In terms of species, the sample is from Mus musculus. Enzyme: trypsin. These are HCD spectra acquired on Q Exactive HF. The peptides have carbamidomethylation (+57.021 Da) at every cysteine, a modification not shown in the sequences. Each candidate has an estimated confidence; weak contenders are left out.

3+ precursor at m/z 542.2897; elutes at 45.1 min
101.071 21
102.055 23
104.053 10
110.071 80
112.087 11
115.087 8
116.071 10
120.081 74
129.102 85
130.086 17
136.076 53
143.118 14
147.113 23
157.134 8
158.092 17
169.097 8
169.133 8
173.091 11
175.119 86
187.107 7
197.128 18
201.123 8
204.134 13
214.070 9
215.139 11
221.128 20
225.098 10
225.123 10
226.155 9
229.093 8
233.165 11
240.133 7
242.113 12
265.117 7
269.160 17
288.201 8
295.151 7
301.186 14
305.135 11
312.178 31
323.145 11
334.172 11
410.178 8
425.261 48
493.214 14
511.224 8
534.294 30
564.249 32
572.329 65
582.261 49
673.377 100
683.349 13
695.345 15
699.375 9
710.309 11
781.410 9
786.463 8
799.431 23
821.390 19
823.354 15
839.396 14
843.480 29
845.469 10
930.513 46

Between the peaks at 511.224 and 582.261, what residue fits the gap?
Between the peaks lies a gap of 71.037, matching alanine (A), for which the residue mass is 71.037.

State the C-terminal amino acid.
R, that is, arginine.

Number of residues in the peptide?
The peptide has 15 residues.

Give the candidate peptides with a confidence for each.
NAHSTAISGLTFLHR (confidence 99%)

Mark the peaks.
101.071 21 none
102.055 23 none
104.053 10 none
110.071 80 imm H
112.087 11 imm R-NH3
115.087 8 none
116.071 10 none
120.081 74 imm F
129.102 85 none
130.086 17 none
136.076 53 none
143.118 14 none
147.113 23 none
157.134 8 none
158.092 17 a2
169.097 8 none
169.133 8 none
173.091 11 int(TA)
175.119 86 y1
187.107 7 none
197.128 18 int(LT-H2O)
201.123 8 int(IS)
204.134 13 none
214.070 9 none
215.139 11 int(LT)
221.128 20 none
225.098 10 int(HS)
225.123 10 none
226.155 9 none
229.093 8 none
233.165 11 none
240.133 7 none
242.113 12 none
265.117 7 none
269.160 17 none
288.201 8 none
295.151 7 a3
301.186 14 none
305.135 11 b3-H2O
312.178 31 y2
323.145 11 b3
334.172 11 none
410.178 8 b4
425.261 48 y3
493.214 14 b5-H2O
511.224 8 b5
534.294 30 none
564.249 32 b6-H2O
572.329 65 y4
582.261 49 b6
673.377 100 y5
683.349 13 none
695.345 15 b7
699.375 9 none
710.309 11 none
781.410 9 none
786.463 8 y6
799.431 23 none
821.390 19 b9-H2O
823.354 15 none
839.396 14 b9
843.480 29 y7
845.469 10 none
930.513 46 y8